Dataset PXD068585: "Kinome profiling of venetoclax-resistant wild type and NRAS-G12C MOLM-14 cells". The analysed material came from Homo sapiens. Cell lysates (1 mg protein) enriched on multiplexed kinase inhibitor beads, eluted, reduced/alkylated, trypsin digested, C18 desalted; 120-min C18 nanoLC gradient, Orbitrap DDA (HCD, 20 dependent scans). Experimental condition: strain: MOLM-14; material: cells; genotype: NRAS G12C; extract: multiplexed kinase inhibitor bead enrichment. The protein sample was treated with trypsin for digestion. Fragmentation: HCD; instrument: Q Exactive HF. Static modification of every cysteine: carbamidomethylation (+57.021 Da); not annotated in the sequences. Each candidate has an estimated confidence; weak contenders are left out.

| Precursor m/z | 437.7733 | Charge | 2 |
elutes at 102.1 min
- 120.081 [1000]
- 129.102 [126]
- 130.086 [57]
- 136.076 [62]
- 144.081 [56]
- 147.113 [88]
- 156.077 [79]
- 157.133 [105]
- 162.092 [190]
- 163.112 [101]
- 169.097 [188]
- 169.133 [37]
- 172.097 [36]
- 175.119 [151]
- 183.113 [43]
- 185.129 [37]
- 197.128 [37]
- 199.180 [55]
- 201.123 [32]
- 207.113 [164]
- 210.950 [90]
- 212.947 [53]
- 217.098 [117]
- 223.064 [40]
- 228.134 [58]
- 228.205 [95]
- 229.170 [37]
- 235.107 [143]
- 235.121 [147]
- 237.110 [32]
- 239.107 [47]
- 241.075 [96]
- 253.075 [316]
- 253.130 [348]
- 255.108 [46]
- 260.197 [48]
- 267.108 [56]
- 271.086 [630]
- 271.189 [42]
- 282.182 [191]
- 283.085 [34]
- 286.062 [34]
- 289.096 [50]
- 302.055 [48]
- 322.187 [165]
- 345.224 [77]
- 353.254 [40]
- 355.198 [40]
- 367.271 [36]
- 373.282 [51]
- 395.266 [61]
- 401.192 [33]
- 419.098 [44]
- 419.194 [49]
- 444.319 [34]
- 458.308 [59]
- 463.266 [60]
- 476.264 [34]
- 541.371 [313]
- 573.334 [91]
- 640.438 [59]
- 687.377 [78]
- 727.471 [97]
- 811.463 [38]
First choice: FSVPAILK
Confidence: confident, 99%
Molecular formula: C43H71N9O10 | Monoisotopic mass: 873.5324 Da | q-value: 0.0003 | Protein: Ribosyldihydronicotinamide dehydrogenase [quinone] (NQO2, P16083) | Residues: 107-114 | Residues the ladder does not order: none
Fragment assignments: 120.081 = imm F, 541.371 = y_5, 282.182 = internal PAI, 207.113 = a_2, 235.107 = b_2, 129.102 = y_1-H2O, 217.098 = b_2-H2O, 727.471 = y_7, 147.113 = y_1, 395.266 = internal PAIL, 640.438 = y_6, 130.086 = y_1-NH3, 373.282 = y_3, 260.197 = y_2, 271.189 = y_5++, 355.198 = internal SVPA, 444.319 = y_4